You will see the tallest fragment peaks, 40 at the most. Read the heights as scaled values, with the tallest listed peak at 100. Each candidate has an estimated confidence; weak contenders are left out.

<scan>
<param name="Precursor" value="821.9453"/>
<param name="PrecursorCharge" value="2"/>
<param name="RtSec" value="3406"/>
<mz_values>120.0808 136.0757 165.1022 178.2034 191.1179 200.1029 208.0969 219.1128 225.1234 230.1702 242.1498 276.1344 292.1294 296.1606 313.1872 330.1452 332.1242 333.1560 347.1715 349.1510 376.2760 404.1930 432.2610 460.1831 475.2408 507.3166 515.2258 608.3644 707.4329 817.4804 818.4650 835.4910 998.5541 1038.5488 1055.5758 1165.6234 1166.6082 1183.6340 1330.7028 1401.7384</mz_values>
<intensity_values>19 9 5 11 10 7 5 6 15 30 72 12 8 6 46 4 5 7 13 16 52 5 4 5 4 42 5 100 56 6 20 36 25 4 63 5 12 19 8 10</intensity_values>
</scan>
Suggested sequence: LQAFQGYQVTMK[TMT6plex]
Probability correct: 99%
Modifications: a TMT 6/10/11-plex tag on K12 | Chemical formula: C72[13C]4H120N17[15N]O20S | Intensity explained: 94% | Protein match: Ornithine transcarbamylase, mitochondrial (Otc, P11725) | Position in protein: 278-289
What each peak is: 608.3644 = y3; 242.1498 = b2; 1055.5758 = y7; 707.4329 = y4; 376.2760 = y1; 313.1872 = b3; 507.3166 = y2; 835.4910 = y5; 230.1702 = whole tag; 998.5541 = y6; 818.4650 = y5-NH3; 120.0808 = imm. F; 1183.6340 = y8; 349.1510 = internal QGY; 225.1234 = b2-NH3; 347.1715 = internal QAF; 276.1344 = internal FQ; 1166.6082 = y8-NH3; 191.1179 = internal AF-CO; 1401.7384 = y10; 136.0757 = imm. Y; 292.1294 = internal YQ; 1330.7028 = y9; 333.1560 = internal FQG; 200.1029 = internal QA; 219.1128 = internal AF; 296.1606 = b3-NH3; 817.4804 = y5-H2O; 404.1930 = internal AFQG; 1165.6234 = y8-H2O; 1038.5488 = y7-NH3

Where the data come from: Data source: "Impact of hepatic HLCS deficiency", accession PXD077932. Organism: Mus musculus. The sample: run type: fraction series; material: liver; genotype: Hlcs floxed; time: 24 h fasted; tmt mix: eGFP-injected control and iCre-injected Hlcs liver knockout; fraction: 5. Proteolysis: trypsin. Instrument: Orbitrap Fusion Lumos (fragmentation by HCD).